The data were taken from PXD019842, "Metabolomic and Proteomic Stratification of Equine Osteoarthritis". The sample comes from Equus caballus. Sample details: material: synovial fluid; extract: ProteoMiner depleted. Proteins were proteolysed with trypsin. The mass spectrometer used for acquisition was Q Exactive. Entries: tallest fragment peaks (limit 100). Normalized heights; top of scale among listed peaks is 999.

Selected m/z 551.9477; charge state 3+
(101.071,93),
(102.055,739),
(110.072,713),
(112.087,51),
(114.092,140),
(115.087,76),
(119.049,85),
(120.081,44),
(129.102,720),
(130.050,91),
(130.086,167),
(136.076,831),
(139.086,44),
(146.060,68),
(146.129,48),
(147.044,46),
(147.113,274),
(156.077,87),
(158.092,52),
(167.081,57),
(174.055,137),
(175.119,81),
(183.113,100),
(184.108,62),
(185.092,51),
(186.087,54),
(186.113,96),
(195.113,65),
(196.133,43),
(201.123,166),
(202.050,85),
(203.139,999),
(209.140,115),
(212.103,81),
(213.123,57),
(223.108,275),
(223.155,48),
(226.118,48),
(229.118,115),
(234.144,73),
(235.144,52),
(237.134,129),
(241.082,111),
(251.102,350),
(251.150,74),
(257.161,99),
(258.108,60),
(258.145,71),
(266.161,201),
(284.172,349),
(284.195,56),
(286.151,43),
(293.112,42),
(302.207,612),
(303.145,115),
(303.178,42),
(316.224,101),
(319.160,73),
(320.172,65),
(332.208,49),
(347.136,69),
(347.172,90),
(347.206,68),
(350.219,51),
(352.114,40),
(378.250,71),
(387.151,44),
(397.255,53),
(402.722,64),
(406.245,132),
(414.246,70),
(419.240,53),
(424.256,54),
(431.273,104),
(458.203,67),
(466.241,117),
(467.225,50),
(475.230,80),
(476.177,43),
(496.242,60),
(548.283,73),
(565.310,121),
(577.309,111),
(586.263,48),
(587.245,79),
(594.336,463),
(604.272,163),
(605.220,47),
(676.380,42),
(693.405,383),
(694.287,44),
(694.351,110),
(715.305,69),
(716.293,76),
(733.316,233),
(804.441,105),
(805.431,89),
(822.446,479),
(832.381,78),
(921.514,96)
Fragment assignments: 147.113 y1, 431.273 y3, 594.336 y4, 693.405 y5, 347.206 y5 2+, 822.446 y6, 921.514 y7, 347.172 b2, 475.230 b3, 604.272 b4, 733.316 b5, 832.381 b6, 129.102 y1-H2O, 130.086 y1-NH3, 257.161 y2-H2O, 258.145 y2-NH3, 414.246 y3-NH3, 577.309 y4-NH3, 676.380 y5-NH3, 804.441 y6-H2O, 402.722 y6-H2O 2+, 458.203 b3-NH3, 586.263 b4-H2O, 587.245 b4-NH3, 715.305 b5-H2O, 716.293 b5-NH3, 387.151 internal-QEE, 419.240 internal-VYR, 476.177 internal-W(diox)QE, 548.283 internal-EVYR, 605.220 internal-W(diox)QEE, 101.071 imm Q, 102.055 imm E, 112.087 imm R-NH3, 136.076 imm Y
Match: KW(diox)QEEVEVYRQK - fairly confident
Mods: dioxidation on W2 | Chemical formula: C73H112N20O24 | Monoisotopic mass: 1652.8158 Da | Mass error: +3.3 ppm | Intensity explained: 44% | Backbone bonds with an ion: 9 of 11 | Protein's organism: Equus caballus | Precursor neutral mass: 1652.821 Da | Stretches of unproven order: K1-W2, R10-Q11